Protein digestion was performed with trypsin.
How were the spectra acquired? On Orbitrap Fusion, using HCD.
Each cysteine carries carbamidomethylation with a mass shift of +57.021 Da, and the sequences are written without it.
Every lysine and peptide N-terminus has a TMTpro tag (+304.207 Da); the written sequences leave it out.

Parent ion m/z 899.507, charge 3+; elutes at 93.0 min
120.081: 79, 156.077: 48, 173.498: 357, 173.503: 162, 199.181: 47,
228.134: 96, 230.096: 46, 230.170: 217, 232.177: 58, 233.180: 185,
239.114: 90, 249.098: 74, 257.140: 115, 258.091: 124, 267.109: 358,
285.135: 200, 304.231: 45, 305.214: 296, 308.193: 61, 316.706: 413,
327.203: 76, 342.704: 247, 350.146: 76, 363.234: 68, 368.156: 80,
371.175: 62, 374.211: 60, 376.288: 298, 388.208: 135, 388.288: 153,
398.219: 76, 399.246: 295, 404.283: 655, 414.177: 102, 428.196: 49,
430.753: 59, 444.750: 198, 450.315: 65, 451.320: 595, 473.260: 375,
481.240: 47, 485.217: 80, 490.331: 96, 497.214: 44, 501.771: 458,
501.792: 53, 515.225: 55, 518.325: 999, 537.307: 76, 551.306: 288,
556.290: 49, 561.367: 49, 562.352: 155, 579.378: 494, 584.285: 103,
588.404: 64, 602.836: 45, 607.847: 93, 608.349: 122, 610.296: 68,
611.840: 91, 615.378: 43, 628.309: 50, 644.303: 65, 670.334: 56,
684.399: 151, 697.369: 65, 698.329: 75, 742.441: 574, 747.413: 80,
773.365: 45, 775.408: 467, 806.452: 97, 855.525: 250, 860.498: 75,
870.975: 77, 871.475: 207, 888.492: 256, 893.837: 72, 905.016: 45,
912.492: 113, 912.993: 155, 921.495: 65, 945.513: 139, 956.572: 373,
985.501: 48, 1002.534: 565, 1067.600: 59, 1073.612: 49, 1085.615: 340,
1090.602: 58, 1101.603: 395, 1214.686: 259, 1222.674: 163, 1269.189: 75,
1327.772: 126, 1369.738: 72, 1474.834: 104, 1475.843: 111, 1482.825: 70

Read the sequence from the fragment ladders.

The neutral mass calculated from the precursor m/z 899.507 and charge 3+ is 2695.499 Da.

From the C-terminus, the y series, with water plus one proton (19.018) as its origin:
y1 451.320: +432.302 = K(+304.21)
y2 579.378: +128.058 = Q
y3 742.441: +163.063 = Y
y4 855.525: +113.084 = L/I
y5 956.572: +101.047 = T
y6 1085.615: +129.043 = E
y7 1222.674: +137.059 = H
y8 1369.738: +147.064 = F
y9 1482.825: +113.087 = L/I
End of the y ladder to MH+: 1213.68 = a stretch that the mass alone does not identify

Reading the b ions from the N-terminus, with a proton (1.007) as the start:
b1 404.283: +403.276 = V with the terminal +304.21
b2 518.325: +114.042 = N
b3 615.378: +97.053 = P
b4 775.408: +160.030 = C(+57.02)
b5 888.492: +113.084 = L/I
b6 945.513: +57.021 = G
b7 1002.534: +57.021 = G
b8 1101.603: +99.069 = V
b9 1214.686: +113.083 = L/I
b10 1327.772: +113.086 = L/I
b11 1474.834: +147.062 = F

Peptide: VNPCIGGVILFHETLYQK | calculated mass: 2695.502 Da. The mass differences alone cannot distinguish L from I.

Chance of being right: 0.99
Annotated peaks: 120.081 imm(F) | 228.134 internal IGG | 230.096 internal PC-CO | 239.114 internal HE-CO | 249.098 internal HE-H2O | 257.140 internal FH-CO | 258.091 internal PC | 267.109 internal HE | 285.135 internal FH | 305.214 cleaved tag | 327.203 internal IGGV | 350.146 internal HET-H2O | 368.156 internal HET | 371.175 internal PCI | 376.288 a1+ | 398.219 internal LFH | 404.283 b1+ | 414.177 internal FHE | 428.196 internal PCIG | 451.320 y1+ | 481.240 internal HETL | 485.217 internal NPCI | 490.331 a2+ | 515.225 internal FHET | 518.325 b2+ | 561.367 y2-H2O+ | 562.352 y2-NH3+ | 579.378 y2+ | 584.285 internal PCIGGV | 602.836 y7-H2O++ | 611.840 y7++ | 615.378 b3+ | 742.441 y3+ | 747.413 a4+ | 775.408 b4+ | 806.452 b12++ | 855.525 y4+ | 860.498 a5+ | 870.975 b13++ | 888.492 b5+ | 893.837 prec-NH3+++ | 905.016 y13++ | 912.492 b14-H2O++ | 912.993 b14-H2O++ iso1 | 921.495 b14++ | 945.513 b6+ | 956.572 y5+ | 985.501 b7-NH3+ | 1002.534 b7+ | 1067.600 y6-H2O+ | 1073.612 a8+ | 1085.615 y6+ | 1101.603 b8+ | 1214.686 b9+ | 1222.674 y7+ | 1327.772 b10+ | 1369.738 y8+ | 1474.834 b11+ | 1475.843 b11+ iso1 | 1482.825 y9+